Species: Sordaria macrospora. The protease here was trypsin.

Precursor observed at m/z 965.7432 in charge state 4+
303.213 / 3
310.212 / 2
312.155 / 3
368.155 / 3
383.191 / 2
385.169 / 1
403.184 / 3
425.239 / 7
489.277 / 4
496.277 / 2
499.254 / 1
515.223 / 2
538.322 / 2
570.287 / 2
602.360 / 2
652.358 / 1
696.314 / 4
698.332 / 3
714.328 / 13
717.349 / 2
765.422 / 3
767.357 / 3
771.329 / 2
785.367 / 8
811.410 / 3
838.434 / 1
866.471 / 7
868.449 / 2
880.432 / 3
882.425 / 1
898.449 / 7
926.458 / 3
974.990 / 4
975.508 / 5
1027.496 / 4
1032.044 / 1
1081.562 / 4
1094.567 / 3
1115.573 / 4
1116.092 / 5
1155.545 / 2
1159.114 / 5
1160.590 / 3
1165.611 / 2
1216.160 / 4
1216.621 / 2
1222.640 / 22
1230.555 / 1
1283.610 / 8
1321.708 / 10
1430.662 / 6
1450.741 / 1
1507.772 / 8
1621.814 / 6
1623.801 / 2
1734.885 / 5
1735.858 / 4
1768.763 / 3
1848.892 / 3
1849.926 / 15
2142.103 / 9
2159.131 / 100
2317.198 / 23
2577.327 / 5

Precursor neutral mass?
Take the m/z, subtract 1.00728, multiply what remains by 4, and you get 3858.944 Da.

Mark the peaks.
ion	m/z
y2 +KR	303.213
y4 +GE	489.277
y5 +L	602.360
y6 +Y	765.422
y7 +T	866.471
y10 +AEV	1165.611
y11 +G	1222.640
y12 +V	1321.708
y13 +E	1450.741
y14 +G	1507.772
y15 +N	1621.814
y15++	811.410
y16 +I	1734.885
y17 +D	1849.926
y18++ +V	974.990
y20 +PL	2159.131
y22 +SA	2317.198
y22++	1159.114
y24 +FI	2577.327
b4	403.184
b7 +PDV	714.328
b8 +A	785.367
b9 +I	898.449
b10 +E	1027.496
b11 +Q	1155.545
b12 +Q	1283.610
b13 +F	1430.662
y12-H2O++	652.358
y20-NH3	2142.103
b4-H2O	385.169
b7-H2O	696.314
b8-H2O	767.357
b9-H2O	880.432
internal-PLV	310.212
internal-PDV	312.155
internal-PDVA	383.191
internal-PLVD	425.239
internal-PDVAI	496.277
internal-PLVDI	538.322

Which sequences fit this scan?
SLSDPDVAIEQQFISAPLVDINGEVGAEVTYLGEKR [high, 99%]